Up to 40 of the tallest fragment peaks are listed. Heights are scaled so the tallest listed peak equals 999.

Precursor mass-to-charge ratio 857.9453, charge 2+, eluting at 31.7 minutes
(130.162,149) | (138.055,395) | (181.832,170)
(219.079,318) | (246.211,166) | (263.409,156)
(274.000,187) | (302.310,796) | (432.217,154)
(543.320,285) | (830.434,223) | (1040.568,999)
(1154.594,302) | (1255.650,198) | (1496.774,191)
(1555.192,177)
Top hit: AM(+15.99)IGATNPLESAPGTIR (90%)
Elemental formula: C72H123N21O25S
Theoretical neutral mass: 1713.8720 Da
Precursor mass error: +2.4 ppm
Explained intensity: 52%
Cleavages seen: 6 of 16
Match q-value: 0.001
Organism: Rhizopus oryzae
Neutral mass: 1713.876 Da
Order not fixed by the main ion series: A1-M2, I3-A5, P8-L9, E10-A12, P13-R17
Fragment annotation:
219.08: b2
543.32: y5
830.43: y8
1040.57: y10
1154.59: y11
1255.65: y12
1496.77: y15

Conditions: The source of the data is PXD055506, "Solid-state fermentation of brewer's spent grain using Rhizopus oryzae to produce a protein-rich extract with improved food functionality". Species listed for the study: Hordeum vulgare and Rhizopus arrhizus. Brewer's spent grain, a brewing side stream, was fermented in solid state with the edible fungus Rhizopus oryzae to make a protein-rich extract for food use. Proteomics characterised the protein composition of raw and fermented spent grain and of protein extracts made from fermented and non-fermented grain, including different fermentation times. The protease here was trypsin. Data were collected with HCD fragmentation on Q Exactive HF.